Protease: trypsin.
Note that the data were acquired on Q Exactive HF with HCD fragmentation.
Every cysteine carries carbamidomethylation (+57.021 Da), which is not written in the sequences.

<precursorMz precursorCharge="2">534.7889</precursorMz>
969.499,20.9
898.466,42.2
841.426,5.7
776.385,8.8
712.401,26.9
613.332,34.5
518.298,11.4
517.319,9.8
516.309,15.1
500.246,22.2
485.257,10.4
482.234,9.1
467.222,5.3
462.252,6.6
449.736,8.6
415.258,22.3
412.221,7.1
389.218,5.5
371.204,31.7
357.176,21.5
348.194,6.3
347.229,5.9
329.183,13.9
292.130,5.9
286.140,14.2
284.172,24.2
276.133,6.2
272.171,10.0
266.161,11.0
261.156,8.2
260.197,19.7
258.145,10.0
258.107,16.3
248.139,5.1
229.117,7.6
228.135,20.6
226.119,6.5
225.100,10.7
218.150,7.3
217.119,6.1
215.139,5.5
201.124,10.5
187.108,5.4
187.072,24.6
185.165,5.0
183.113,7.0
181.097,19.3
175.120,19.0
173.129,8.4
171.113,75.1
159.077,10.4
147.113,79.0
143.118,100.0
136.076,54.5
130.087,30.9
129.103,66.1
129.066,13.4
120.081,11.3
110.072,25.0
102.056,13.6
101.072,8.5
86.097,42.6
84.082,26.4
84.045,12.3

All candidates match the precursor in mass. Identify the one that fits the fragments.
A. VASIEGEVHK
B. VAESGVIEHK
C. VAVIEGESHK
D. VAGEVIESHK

Selected: D, VAGEVIESHK.

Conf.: very strong
Marked peaks: 143.118 = a2, 147.113 = y1, 171.113 = b2, 129.103 = y1-H2O, 86.097 = imm. L/I, 898.466 = y8, 613.332 = y5, 371.204 = y3, 130.087 = y1-NH3, 712.401 = y6, 84.082 = imm. K-NH3, 110.072 = imm. H, 187.072 = int(GE), 284.172 = y2, 500.246 = y4, 357.176 = b4, 969.499 = y9, 228.135 = b3, 258.107 = int(AGE), 286.140 = int(GEV), 329.183 = a4, 102.056 = imm. E, 129.066 = int(AG), 84.045 = imm. E-H2O, 266.161 = y2-H2O, 225.100 = int(SH), 201.124 = int(EV-CO), 159.077 = int(GE-CO), 485.257 = y9^2+, 482.234 = y4-H2O, 449.736 = y8^2+, 101.072 = int(AG-CO), 229.117 = int(EV), 412.221 = y7-H2O^2+, 348.194 = y6-NH3^2+, 467.222 = int(IESH)